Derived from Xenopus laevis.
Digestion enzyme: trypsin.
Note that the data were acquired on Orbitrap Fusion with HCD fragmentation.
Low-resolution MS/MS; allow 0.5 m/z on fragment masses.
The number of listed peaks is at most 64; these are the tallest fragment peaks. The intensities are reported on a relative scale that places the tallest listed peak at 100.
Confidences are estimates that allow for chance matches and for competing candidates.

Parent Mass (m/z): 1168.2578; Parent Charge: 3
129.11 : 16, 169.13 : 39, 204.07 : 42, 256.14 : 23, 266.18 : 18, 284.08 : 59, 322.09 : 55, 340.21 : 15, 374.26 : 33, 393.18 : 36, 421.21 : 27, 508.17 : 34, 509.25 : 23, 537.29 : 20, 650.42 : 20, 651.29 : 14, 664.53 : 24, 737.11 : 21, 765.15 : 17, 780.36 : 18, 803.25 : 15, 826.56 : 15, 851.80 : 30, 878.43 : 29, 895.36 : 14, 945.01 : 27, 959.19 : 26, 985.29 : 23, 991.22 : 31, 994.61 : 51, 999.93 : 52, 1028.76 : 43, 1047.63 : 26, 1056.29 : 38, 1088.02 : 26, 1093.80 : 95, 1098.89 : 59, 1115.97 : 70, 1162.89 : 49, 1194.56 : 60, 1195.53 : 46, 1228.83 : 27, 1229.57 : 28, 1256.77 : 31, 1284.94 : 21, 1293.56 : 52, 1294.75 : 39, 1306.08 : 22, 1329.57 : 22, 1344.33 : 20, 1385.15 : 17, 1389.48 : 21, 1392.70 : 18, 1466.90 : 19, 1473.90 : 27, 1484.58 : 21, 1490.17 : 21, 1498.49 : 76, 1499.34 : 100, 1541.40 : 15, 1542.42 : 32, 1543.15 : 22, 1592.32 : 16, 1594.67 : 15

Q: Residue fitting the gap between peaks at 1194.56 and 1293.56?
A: Observed difference: 99.00. Matching residue: valine (V). Residue mass: 99.07.

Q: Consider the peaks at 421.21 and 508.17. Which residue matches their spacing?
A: The separation is 86.96, consistent with serine (S) at residue mass 87.03.

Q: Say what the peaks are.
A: y2 (204.07), y4 (374.26), y5 (537.29), y6 (650.42), y7 (765.15), y9 (994.61), y11 (1194.56), y12 (1293.56), y13 (1392.70), y15(2+) (826.56), y22(2+) (1228.83), y27(2+) (1498.49), b3 (322.09), b4 (421.21), b5 (508.17), b13 (1389.48), b19(2+) (1056.29), y1-H2O (129.11), y30(3+) or y10 (1093.80), y11 isotope (1195.53), y12 isotope (1294.75)

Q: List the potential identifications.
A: (-17.03)-QLPVSPQNTVSVRCDEDKMVVTVQTDLYGIGK - 99%

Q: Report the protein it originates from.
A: Zona pellucida sperm-binding protein 3 (zp3.S, Q91728), residues 62 to 93 (other genes whose proteins hold it: 1).

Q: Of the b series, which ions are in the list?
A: b3, b4, b5, b13 and b19.

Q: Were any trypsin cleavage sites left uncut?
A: Missed after R13 and K18; count 2.

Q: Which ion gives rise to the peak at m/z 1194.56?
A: At m/z 1194.56 the ion is y11, which denotes the last 11 residues (TVQTDLYGIGK), charge 1+.